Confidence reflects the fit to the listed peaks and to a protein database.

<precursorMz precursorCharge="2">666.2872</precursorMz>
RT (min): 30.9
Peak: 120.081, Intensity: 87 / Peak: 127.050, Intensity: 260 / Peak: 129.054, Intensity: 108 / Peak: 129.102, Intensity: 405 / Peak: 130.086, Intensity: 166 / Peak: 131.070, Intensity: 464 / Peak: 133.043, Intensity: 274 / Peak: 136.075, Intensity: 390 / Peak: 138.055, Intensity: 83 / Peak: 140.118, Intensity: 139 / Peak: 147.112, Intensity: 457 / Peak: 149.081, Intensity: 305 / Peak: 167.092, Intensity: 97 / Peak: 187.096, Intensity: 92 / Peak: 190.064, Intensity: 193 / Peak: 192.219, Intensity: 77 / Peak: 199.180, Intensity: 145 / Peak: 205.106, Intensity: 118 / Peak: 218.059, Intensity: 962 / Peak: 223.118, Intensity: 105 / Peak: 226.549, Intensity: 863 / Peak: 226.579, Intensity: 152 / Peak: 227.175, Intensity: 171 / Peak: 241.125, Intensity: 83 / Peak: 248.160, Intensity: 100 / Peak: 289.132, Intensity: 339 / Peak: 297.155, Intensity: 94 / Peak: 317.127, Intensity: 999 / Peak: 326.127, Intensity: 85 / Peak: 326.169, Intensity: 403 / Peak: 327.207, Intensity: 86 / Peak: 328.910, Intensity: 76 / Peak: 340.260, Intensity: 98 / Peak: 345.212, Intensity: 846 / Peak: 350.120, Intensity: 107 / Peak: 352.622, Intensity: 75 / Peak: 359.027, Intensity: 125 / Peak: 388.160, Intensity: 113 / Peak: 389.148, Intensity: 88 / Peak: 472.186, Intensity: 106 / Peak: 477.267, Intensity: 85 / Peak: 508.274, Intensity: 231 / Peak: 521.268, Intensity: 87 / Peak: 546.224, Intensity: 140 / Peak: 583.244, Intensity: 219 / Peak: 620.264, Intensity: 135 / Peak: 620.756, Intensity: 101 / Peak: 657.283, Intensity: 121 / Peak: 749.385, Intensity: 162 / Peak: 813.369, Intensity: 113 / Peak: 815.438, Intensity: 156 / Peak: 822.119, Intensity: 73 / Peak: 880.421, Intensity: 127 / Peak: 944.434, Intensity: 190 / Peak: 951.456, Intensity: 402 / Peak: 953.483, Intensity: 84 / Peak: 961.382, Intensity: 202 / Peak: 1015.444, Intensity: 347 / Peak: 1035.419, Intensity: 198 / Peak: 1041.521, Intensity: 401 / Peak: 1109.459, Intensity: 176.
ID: C(cam)GVAMM(ox)ASYPTK
Chance of being right: 75%
Not ruled out: C(cam)GVAM(ox)MASYPTK [15%]
Observed mass: 1330.560 Da
Interpreted peaks for the leading candidate:
147.112 → y1
248.160 → y2
345.212 → y3
508.274 → y4
218.059 → b2
317.127 → b3
388.160 → b4
129.102 → y1-H2O
130.086 → y1-NH3
749.385 → y7-CH4SO
880.421 → y8-CH4SO
951.456 → y9-CH4SO
133.043 → a1
190.064 → a2
289.132 → a3
657.283 → precursor-H2O^2
350.120 → int. AMM(ox)
136.075 → Imm-Y

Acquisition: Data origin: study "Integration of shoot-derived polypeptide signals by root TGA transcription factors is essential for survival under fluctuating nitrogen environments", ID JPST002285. In terms of species, the sample is from Arabidopsis thaliana. Digestion of the proteins employed trypsin. Instrument used: Orbitrap Exploris 480. Fragmentation used: HCD.